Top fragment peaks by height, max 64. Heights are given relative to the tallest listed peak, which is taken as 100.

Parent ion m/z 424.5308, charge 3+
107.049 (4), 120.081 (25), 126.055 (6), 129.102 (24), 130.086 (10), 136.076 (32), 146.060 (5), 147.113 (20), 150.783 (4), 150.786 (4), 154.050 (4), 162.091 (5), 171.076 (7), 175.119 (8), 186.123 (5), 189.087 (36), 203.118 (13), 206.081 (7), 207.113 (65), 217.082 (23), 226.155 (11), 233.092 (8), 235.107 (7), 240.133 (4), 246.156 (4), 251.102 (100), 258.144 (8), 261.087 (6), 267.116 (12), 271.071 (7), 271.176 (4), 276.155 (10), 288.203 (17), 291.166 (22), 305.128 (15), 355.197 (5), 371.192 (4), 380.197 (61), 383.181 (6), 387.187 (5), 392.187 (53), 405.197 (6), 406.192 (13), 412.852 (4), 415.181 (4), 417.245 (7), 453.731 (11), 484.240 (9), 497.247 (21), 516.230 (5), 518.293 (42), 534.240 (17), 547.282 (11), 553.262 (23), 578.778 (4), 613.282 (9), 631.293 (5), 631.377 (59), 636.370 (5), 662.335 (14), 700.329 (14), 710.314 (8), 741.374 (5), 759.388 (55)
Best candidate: DYSFPKEEEK
Chance of being right: 99%
Could also be: nothing close
Modifications: none
Chemical formula: C57H82N12O21
Mass error: -0.9 ppm
From protein: isoleucine--tRNA ligase (CHLRE_16g651750v5, A8J9F3)
Residues: 11-20
Protein's organism: Chlamydomonas reinhardtii
Fragment ions: 251.102 -> a2; 207.113 -> internal SF-CO; 380.197 -> y6^2; 759.388 -> y6; 136.076 -> imm(Y); 120.081 -> imm(F); 129.102 -> y1-H2O; 497.247 -> y8^2; 147.113 -> y1; 534.240 -> y4; 662.335 -> y5; 226.155 -> internal PK; 453.731 -> y7^2; 130.086 -> y1-NH3; 276.155 -> y2; 484.240 -> internal PKEE; 613.282 -> internal PKEEE; 258.144 -> y2-H2O; 235.107 -> internal SF; 405.197 -> y3; 261.087 -> b2-H2O; 516.230 -> y4-H2O; 355.197 -> internal PKE; 741.374 -> y6-H2O; 387.187 -> y3-H2O; 578.778 -> y9^2; 371.192 -> y6-H2O^2

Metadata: Derived from Chlamydomonas reinhardtii. Conditions of this sample: material: soluble secretome of mating gametes; extract: SDS-PAGE gel slice, tryptic digest. Enzyme: trypsin. The data come from Orbitrap Fusion.